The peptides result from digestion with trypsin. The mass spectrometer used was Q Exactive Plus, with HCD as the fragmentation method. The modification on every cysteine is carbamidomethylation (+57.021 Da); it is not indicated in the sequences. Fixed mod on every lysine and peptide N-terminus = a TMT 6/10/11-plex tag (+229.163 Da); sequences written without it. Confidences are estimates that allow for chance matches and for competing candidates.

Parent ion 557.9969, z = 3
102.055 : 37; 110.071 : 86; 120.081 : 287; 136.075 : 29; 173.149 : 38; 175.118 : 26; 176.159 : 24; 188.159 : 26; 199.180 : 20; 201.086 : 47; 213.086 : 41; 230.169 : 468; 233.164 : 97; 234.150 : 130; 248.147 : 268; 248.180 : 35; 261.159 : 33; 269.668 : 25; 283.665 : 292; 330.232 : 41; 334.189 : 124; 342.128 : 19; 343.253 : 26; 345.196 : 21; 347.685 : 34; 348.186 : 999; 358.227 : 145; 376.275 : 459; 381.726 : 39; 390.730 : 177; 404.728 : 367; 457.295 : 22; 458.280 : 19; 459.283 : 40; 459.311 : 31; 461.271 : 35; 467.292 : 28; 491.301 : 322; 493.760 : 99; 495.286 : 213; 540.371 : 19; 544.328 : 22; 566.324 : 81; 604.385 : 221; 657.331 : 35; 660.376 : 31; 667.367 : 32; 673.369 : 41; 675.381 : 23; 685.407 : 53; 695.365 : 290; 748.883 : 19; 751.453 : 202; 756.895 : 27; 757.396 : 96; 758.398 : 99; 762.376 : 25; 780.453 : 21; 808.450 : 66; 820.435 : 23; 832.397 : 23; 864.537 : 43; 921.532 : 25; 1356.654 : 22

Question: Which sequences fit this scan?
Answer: QHAEILFLDK (very high, 99%)

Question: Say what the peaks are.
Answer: immonium E at 102.055; immonium H at 110.071; immonium F at 120.081; int. AE at 201.086; intact tag at 230.169; int. LF-CO at 233.164; b(2) 2+ at 248.147; int. LF at 261.159; b(3) 2+ at 283.665; a(1) at 330.232; b(4) 2+ at 348.186; b(1) at 358.227; y(1) at 376.275; b(5) 2+ at 404.728; b(6) 2+ at 461.271; a(2) at 467.292; y(2) at 491.301; b(2) at 495.286; b(3) at 566.324; y(3) at 604.385; a(4) at 667.367; b(4) at 695.365; y(4) at 751.453; a(5) at 780.453; b(5) at 808.450; y(5) at 864.537; b(6) at 921.532

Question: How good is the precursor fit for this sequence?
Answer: -4.3 ppm, based on a calculated m/z of 557.9993.

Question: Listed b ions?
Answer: b1, b2, b3, b4, b5 and b6.

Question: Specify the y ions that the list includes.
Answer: y1, y2, y3, y4 and y5.

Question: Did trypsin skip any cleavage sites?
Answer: There are none.